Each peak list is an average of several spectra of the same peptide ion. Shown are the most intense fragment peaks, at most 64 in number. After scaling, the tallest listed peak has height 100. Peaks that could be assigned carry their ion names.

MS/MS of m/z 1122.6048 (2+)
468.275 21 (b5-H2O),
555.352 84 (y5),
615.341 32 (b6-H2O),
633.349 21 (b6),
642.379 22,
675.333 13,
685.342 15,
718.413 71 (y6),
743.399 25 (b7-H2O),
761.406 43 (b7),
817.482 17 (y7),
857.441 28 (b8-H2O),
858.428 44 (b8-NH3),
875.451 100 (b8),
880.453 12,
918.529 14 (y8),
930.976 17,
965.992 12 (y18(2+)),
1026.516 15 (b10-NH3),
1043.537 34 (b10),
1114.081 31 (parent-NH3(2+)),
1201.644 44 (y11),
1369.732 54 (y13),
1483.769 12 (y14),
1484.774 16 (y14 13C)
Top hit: LSIATFQNPAPDATVYPLAVR (fairly high)
Molecular formula: C103H162N26O30
Cleavages seen: 9 of 20
Residues the ladder does not order: L1-I3, A4-F6, P9-A10, P11-A13, P17-R21

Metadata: The sample analysed here came from Zea mays. Fragmentation = CID.